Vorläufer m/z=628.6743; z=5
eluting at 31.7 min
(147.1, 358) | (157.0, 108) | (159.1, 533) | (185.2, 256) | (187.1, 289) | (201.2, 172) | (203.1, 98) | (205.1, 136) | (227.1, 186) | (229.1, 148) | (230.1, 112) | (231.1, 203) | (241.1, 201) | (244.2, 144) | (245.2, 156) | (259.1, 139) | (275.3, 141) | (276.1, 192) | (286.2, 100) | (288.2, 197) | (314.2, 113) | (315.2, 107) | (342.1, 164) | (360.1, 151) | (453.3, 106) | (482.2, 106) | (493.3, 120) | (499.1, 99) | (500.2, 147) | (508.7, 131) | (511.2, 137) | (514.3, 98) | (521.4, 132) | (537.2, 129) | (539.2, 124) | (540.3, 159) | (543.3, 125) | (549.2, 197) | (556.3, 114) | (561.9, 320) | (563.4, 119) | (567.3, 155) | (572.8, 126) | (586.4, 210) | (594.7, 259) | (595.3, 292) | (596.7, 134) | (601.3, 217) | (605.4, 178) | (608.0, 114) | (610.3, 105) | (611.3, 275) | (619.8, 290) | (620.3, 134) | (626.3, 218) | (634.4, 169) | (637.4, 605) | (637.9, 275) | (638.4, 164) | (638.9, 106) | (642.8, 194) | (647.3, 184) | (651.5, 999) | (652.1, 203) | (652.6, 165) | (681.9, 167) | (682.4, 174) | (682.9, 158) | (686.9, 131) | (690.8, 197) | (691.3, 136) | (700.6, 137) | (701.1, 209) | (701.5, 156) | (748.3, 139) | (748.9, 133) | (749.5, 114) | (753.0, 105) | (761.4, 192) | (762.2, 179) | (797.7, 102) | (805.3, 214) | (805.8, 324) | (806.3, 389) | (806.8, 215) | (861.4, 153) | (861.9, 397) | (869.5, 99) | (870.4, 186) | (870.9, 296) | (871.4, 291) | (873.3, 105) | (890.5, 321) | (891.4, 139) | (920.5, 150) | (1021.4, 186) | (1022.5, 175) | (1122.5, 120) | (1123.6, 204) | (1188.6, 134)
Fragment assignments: 147.1 is y(1) +K; 275.3 is y(2) +K; 647.3 is y(5) +NEE; 761.4 is y(6) +N; 890.5 is y(7) +E; 1021.4 is y(8) +M; 1122.5 is y(9) +T; 561.9 is y(9)++; 806.3 is y(13)++; 870.4 is y(14)++ +E; 288.2 is b(2) +WT; 540.3 is b(4) +HD; 1188.6 is b(10); 651.5 is b(11)++ or y(16)+++; 159.1 is imm(W); 891.4 is y(7) iso1
Leading candidate: WTHDKYQGDGIVEDDEETMENNEEKK
Posterior probability: 0.99
Modified residues: none | Calculated mass: 3138.3360 Da | Mass error: -0.3 ppm | Bonds covered: 12 of 25 | Protein's organism: Mus musculus | Observed mass: 3138.335 Da

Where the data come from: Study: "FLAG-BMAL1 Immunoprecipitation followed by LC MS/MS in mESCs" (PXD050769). This one is from Mus musculus. Experimental condition: strain: embryonic stem cells; material: nuclear extract; genotype: FLAG-BMAL1 expressing; treatment: anti-FLAG immunoprecipitation; extract: anti-FLAG pull-down, on-bead tryptic digest. Enzymatic digestion was performed using trypsin. Instrument used: LTQ Orbitrap. Fragmentation used: HCD. Fragment masses are of low resolution, good to about 0.5 m/z.